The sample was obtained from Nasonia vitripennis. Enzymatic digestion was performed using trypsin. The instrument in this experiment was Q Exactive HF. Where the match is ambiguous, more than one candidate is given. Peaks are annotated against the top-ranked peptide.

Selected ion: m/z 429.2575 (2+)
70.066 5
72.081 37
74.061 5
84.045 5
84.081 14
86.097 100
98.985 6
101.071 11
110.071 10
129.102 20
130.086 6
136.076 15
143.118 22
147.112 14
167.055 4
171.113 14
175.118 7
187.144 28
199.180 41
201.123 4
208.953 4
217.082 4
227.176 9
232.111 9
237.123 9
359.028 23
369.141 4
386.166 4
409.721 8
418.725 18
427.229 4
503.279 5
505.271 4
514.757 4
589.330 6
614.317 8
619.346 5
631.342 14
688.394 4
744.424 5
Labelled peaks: 72.081 Imm-V; 84.045 Imm-E-H2O; 84.081 Imm-K-NH3; 86.097 Imm-L/I; 101.071 Imm-Q; 129.102 y1-H2O; 130.086 y1-NH3; 147.112 y1; 199.180 a2; 227.176 b2; 386.166 int QEQ; 503.279 y4; 614.317 y5-NH3; 631.342 y5; 744.424 y6
Candidates, best first: {"ILQEQVK": "secure, 99%"}
Modified residues: none
Elemental formula: C38H68N10O12
Error: -1.6 ppm
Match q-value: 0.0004
Residues the ladder does not order: E4-V6